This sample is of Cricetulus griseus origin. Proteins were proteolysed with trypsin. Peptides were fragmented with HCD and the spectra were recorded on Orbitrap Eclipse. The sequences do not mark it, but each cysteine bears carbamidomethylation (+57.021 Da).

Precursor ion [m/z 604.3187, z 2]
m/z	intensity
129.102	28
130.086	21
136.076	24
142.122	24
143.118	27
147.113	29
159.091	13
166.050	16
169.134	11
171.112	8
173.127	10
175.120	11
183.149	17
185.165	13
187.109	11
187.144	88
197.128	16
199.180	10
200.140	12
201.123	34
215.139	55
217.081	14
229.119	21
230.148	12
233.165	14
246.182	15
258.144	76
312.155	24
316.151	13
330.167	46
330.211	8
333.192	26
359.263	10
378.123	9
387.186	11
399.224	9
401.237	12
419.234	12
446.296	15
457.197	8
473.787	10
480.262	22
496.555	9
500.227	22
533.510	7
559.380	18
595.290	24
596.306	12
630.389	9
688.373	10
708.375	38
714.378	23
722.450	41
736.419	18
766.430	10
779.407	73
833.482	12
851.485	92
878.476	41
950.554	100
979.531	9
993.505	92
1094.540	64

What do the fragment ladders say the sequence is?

Precursor neutral mass is 1206.623 Da (m/z 604.3187, charge state 2+).

y ladder from the C-terminus, baseline water + proton = 19.018:
y1 147.113: +128.095 = K
y2 333.192: +186.079 = W
y3 480.262: +147.070 = F
y4 595.290: +115.028 = D
y5 708.375: +113.085 = L/I
y6 779.407: +71.032 = A
y7 878.476: +99.069 = V
y8 993.505: +115.029 = D
y9 1094.540: +101.035 = T
Difference between MH+ and the last y ion: 113.09 = L/I

b series from the N-terminal end, starting value H+ (1.007):
b2 215.139: +214.132 = a gap that may be L/I + T (this step gives no order)
b3 330.167: +115.028 = D

The matched sequence, ITDVALDFWK, has a theoretical mass of 1206.628 Da. The ladders do not distinguish L from I.

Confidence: 0.99
Peak assignments:
m/z 129.10: y1-H2O+
m/z 130.09: y1-NH3+
m/z 143.12: VA-CO internal
m/z 147.11: y1+
m/z 159.09: W immonium
m/z 171.11: VA internal
m/z 187.14: a2+
m/z 197.13: b2-H2O+
m/z 201.12: LD-CO internal
m/z 215.14: b2+
m/z 217.08: TD internal
m/z 229.12: LD internal
m/z 312.16: b3-H2O+
m/z 316.15: TDV internal
m/z 330.17: b3+
m/z 333.19: y2+
m/z 387.19: TDVA internal
m/z 399.22: DVAL internal
m/z 480.26: y3+
m/z 595.29: y4+
m/z 708.38: y5+
m/z 779.41: y6+
m/z 878.48: y7+
m/z 993.51: y8+
m/z 1094.54: y9+
Probably co-isolated: SGIVEYLSLVK, charge 2, m/z 604.35; its peaks: y2+ 246.18, b3+ 258.14, y3+ 359.26, y4+ 446.30, y5+ 559.38, y7+ 851.49, y8+ 950.55